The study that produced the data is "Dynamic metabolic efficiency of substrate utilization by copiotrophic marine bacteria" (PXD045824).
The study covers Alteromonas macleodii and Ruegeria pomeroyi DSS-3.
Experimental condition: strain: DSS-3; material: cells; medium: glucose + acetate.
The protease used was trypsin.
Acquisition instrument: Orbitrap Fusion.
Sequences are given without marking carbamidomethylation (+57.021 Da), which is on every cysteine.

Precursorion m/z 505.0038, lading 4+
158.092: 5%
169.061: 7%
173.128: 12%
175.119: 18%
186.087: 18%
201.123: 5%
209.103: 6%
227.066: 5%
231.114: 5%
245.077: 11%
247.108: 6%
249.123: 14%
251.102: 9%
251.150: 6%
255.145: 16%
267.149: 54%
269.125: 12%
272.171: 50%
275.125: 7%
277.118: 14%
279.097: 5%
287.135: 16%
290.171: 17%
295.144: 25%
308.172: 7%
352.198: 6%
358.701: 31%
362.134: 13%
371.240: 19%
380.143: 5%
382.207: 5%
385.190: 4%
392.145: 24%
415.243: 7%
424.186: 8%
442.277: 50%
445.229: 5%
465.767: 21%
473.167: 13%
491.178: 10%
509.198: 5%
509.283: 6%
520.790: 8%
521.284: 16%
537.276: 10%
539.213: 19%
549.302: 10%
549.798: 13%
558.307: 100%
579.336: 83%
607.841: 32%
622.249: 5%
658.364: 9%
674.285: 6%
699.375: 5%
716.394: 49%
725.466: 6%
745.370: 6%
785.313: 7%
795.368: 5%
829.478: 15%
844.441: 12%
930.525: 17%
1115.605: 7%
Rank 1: FFEDYTVGQTLHHAVPR [confident, 99%]
PTMs: none
Theoretical neutral mass: 2015.9854 Da
Mass error: +0.4 ppm
Share of listed intensity explained: 89%
Protein: Uncharacterized protein (SPO0355, Q5LXD5)
Taxon: Ruegeria pomeroyi
Observed mass: 2015.986 Da
Matched peaks: y1-17 = 158.092, internal TV-28 = 173.128, y1 = 175.119, internal GQ = 186.087, internal TV = 201.123, internal HA = 209.103, internal ED-18 = 227.066, internal ED = 245.077, internal FE-28 = 249.123, internal DY-28 = 251.102, internal LH = 251.150, y2-17 = 255.145, a2 = 267.149, internal GQT-18 = 269.125, y2 = 272.171, internal HH = 275.125, internal FE = 277.118, internal DY = 279.097, internal GQT = 287.135, y5^2 = 290.171, b2 = 295.144, internal HAV = 308.172, internal TLH = 352.198, y6^2 = 358.701, internal DYT-18 = 362.134, y3 = 371.240, internal DYT = 380.143, internal FED = 392.145, y7^2 = 415.243, b3 = 424.186, y4 = 442.277, internal HHAV = 445.229, y8^2 = 465.767, y9-18^2 = 520.790, y9-17^2 = 521.284, b4 = 539.213, y10-18^2 = 549.302, y10-17^2 = 549.798, y10^2 = 558.307, y5 = 579.336, y11^2 = 607.841, y12^2 = 658.364, y6 = 716.394, b6-18 = 785.313, y7 = 829.478, y8 = 930.525, y10 = 1115.605